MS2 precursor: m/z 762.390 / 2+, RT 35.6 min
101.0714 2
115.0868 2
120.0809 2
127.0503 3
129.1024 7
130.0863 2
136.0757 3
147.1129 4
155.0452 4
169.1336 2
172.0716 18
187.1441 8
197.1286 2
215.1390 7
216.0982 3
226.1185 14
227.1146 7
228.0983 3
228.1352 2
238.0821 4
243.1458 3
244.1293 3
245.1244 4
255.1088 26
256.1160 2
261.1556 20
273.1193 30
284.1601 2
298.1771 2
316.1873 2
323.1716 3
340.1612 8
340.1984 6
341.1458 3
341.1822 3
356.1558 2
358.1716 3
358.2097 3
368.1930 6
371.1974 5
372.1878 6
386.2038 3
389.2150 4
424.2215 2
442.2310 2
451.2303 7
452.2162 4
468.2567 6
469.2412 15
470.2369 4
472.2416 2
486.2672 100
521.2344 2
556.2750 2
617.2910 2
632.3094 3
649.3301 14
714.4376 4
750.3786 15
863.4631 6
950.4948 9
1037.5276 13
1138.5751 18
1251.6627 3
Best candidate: GNTLTSSITYPQNK
Probability: 99%
Modifications: none; Share of listed intensity explained: 83%; Cleavages seen: 12 of 13; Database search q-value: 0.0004; Taxon: Drosophila melanogaster; Neutral mass: 1522.765 Da; Residues whose order the peaks leave open: G1-N2
Peak annotations: 101.07 = Q immonium, 129.10 = y1-H2O, 130.09 = y1-NH3, 136.08 = Y immonium, 147.11 = y1, 155.05 = b2-NH3, 172.07 = b2, 187.14 = int(TL-CO), 197.13 = int(TL-H2O), 215.14 = int(TL), 216.10 = int(NT), 226.12 = int(PQ), 243.15 = y2-H2O, 244.13 = y2-NH3, 245.12 = a3, 255.11 = b3-H2O, 261.16 = y2, 273.12 = b3, 298.18 = int(TLT-H2O), 316.19 = int(TLT), 340.16 = int(PQN), 358.21 = a4, 368.19 = b4-H2O, 372.19 = y3-NH3, 386.20 = b4, 389.22 = y3, 468.26 = y4-H2O, 469.24 = b5-H2O, 486.27 = y4, 556.28 = b6-H2O, 632.31 = y5-NH3, 649.33 = y5, 750.38 = y6, 863.46 = y7, 950.49 = y8, 1037.53 = y9, 1138.58 = y10, 1251.66 = y11

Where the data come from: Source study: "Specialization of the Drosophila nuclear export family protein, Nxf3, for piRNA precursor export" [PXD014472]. Material from Drosophila melanogaster was analysed. The study asks how piRNA precursors from dual-strand clusters in Drosophila ovaries are exported from the nucleus, and identifies Bootlegger and Nxf3 as required factors. Nxf3 was immunoprecipitated from wild-type ovaries and its co-purifying proteins were identified by mass spectrometry. Sample conditions: strain: w1118; material: ovary; genotype: wild type (control); time: 3-5 days old; treatment: Nxf3 immunoprecipitation; extract: anti-Nxf3 immunoprecipitate, on-bead trypsin digest. Digestion was done with trypsin. Acquisition details: instrument Q Exactive HF, fragmentation HCD.